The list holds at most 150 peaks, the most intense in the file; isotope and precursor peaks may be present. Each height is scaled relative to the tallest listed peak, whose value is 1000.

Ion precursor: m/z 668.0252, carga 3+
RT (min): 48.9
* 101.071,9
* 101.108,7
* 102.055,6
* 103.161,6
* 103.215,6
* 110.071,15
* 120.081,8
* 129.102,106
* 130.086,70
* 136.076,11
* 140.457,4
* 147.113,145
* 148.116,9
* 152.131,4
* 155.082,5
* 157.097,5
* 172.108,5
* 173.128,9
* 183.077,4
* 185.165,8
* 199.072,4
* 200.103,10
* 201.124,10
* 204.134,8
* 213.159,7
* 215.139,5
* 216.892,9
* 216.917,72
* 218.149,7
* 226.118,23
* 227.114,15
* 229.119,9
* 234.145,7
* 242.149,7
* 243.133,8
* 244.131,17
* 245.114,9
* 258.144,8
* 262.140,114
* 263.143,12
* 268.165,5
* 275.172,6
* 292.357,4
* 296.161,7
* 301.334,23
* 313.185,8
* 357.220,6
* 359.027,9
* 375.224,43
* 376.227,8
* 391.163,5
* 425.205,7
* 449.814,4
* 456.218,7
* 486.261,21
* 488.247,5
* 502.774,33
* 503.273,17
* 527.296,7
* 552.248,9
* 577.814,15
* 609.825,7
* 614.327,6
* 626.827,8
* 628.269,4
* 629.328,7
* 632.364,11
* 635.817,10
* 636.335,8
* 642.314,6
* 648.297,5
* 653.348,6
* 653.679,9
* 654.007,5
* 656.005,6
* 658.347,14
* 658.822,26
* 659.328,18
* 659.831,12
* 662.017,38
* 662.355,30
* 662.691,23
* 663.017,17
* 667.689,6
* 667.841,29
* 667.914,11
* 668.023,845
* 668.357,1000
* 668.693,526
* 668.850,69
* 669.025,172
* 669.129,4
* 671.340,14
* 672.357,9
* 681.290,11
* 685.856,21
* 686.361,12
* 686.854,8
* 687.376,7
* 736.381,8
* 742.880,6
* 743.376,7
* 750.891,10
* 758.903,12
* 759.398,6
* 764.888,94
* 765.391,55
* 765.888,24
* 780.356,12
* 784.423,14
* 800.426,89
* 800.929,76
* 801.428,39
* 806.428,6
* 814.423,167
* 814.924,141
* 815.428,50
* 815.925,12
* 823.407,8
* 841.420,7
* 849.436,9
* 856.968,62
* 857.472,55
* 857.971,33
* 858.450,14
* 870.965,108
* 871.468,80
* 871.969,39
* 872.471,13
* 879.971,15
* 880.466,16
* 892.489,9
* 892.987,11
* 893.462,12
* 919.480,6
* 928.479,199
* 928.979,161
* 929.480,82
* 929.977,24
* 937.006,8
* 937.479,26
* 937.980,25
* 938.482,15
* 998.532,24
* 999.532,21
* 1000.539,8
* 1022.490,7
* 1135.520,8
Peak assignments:
- y1 +K, 147.113
- y2 +D, 262.140
- y3 +L, 375.224
- y6 +TGV, 632.364
- y9^2+ +RSE, 502.774
- y11^2+ +VD, 609.825
- y14^2+ +QGI, 758.903
- y15^2+ +E, 823.407
- y16^2+ +I, 879.971
- b3 +SRI, 357.220
- b4 +E, 486.261
- b5 +Q, 614.327
- b6 +G, 671.340
- b7 +I, 784.423
- b9 +VD, 998.532
- b10^2+ +R, 577.814
- b12^2+ +SE, 685.856
- b13^2+ +T, 736.381
- b14^2+ +G, 764.888
- b15^2+ +V, 814.423
- b16^2+ +L, 870.965
- b17^2+ +D, 928.479
- y1-H2O, 129.102
- y1-NH3, 130.086
- y2-H2O, 244.131
- y2-NH3, 245.114
- b2-NH3, 227.114
- b6-H2O, 653.348
- b17-H2O^2+, 919.480
- parent-H2O^3+, 662.017
- parent^3+, 668.023
- int GV, 157.097
- int IV-CO, 185.165
- int LD-CO, 201.124
- int IV, 213.159
- int IE-CO, 215.139
- int LD, 229.119
- int IE, 243.133
- int TGV, 258.144
- int RIEQ, 527.296
- Imm-Q, 101.071
- Imm-K, 101.108
- Imm-E, 102.055
- y1 13C, 148.116
- y2 13C, 263.143
- y3 13C, 376.227
- y9^2+ 13C, 503.273
- parent-H2O^3+ 13C, 662.355
- parent-H2O^3+ 13C2, 662.691
- parent^3+ 13C, 668.357
- parent^3+ 13C2, 668.693
- parent^3+ 13C3, 669.025
- b12^2+ 13C, 686.361
- y14^2+ 13C, 759.398
- b14^2+ 13C, 765.391
- b14^2+ 13C2, 765.888
- b15^2+ 13C, 814.924
- b15^2+ 13C2, 815.428
- b15^2+ 13C3, 815.925
- b16^2+ 13C, 871.468
- b16^2+ 13C2, 871.969
- b16^2+ 13C3, 872.471
- y16^2+ 13C, 880.466
- b17^2+ 13C, 928.979
- b17^2+ 13C2, 929.480
- b17^2+ 13C3, 929.977
- b9 13C, 999.532
- b9 13C2, 1000.539
Top candidate: SRIEQGIVDRSETGVLDK
Confidence in the match: 0.99
Mass error: +2.3 ppm; Matched intensity: 80%; Backbone bonds with an ion: 14 of 17; Source protein: Volume-regulated anion channel subunit LRRC8A (Lrrc8a, Q80WG5); Residues: 217-234; Taxon: Mus musculus

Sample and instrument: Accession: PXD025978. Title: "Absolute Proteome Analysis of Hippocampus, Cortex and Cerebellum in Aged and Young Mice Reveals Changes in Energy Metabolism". The biological source of the sample is Mus musculus. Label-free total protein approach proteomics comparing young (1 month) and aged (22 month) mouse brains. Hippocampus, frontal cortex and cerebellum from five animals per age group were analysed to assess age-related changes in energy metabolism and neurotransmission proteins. The sample: strain: C57BL/10J; extract: SDS lysate, MED FASP LysC and trypsin digest. Enzyme: trypsin. Instrument: Q Exactive HF, HCD.